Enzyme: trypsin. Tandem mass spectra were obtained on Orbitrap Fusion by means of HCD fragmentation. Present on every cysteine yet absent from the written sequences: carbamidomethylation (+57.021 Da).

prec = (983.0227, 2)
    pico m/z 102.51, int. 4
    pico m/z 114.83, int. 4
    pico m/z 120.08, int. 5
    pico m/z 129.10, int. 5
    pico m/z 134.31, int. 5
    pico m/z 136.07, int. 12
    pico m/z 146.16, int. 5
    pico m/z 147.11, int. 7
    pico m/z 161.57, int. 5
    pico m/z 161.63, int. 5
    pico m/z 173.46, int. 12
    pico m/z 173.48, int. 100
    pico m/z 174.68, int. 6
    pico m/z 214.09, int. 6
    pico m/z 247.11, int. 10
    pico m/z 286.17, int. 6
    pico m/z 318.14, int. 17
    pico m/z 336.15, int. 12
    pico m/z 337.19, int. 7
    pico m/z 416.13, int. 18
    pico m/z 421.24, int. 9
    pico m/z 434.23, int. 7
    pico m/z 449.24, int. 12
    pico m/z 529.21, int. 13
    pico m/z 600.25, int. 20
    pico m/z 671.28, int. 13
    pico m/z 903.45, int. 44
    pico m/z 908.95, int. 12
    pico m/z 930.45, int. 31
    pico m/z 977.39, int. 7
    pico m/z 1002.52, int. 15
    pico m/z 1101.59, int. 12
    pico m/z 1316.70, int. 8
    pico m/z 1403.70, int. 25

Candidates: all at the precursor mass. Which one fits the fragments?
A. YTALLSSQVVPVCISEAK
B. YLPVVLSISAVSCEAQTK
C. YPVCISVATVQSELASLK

A, YTALLSSQVVPVCISEAK. b and y ions with a match: 9 for A, 1 for B and 1 for C.

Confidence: secure, 99%
Fragment assignments:
- 903.45: y8
- 1403.70: y13
- 318.14: b3-H2O
- 1002.52: y9
- 1101.59: y10
- 136.07: immonium Y
- 336.15: b3
- 449.24: b4
- 247.11: b2-H2O
- 421.24: a4
- 1316.70: y12
- 147.11: y1
- 434.23: y4
- 286.17: internal TAL